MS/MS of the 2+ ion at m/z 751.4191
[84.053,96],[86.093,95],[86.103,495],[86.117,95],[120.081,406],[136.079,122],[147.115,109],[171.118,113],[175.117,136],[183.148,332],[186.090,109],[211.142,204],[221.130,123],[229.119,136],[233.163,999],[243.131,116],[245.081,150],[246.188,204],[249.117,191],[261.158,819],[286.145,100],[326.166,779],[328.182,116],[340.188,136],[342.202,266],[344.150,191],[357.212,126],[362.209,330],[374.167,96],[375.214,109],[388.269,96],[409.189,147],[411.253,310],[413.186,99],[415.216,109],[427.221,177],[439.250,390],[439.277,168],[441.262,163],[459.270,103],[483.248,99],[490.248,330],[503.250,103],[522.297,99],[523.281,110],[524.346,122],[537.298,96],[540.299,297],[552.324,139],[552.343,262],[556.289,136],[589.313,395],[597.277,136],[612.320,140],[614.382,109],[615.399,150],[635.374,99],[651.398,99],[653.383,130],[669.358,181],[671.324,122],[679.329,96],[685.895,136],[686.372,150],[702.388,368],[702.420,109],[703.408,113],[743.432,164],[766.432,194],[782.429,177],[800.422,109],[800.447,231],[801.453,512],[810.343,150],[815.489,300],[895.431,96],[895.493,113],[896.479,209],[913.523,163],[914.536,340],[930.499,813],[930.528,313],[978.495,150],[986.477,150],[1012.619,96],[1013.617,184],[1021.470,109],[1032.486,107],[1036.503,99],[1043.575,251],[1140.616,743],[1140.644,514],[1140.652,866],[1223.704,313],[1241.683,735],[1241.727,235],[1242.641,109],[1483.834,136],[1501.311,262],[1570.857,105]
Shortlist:
1. IFTPIDIIVDEVK: 99%
Chemical formula: C71H116N14O21
Calculated mass: 1500.8439 Da
Error: -13.5 ppm
Share of listed intensity explained: 39%
Order not shown by the fragments: I1-F2, D10-V12
Explained peaks: 86.093 [imm(L/I)], 120.081 [imm(F)], 147.115 [y1], 233.163 [a2], 261.158 [b2], 328.182 [internal IVD], 342.202 [internal IDI], 357.212 [y3-18], 362.209 [b3], 439.250 [internal PIDI], 490.248 [y4], 522.297 [y9(2+)], 589.313 [y5], 669.358 [b6-18], 685.895 [y12-18(2+)], 686.372 [y12-17(2+)], 702.388 [y6], 782.429 [b7-18], 800.447 [b7], 815.489 [y7], 913.523 [b8], 930.528 [y8], 1012.619 [b9], 1043.575 [y9], 1140.652 [y10], 1223.704 [y11-18], 1241.683 [y11]

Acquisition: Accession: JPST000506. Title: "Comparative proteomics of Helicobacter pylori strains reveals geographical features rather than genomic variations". Sample details: organism: Helicobacter pylori. The protease here was trypsin.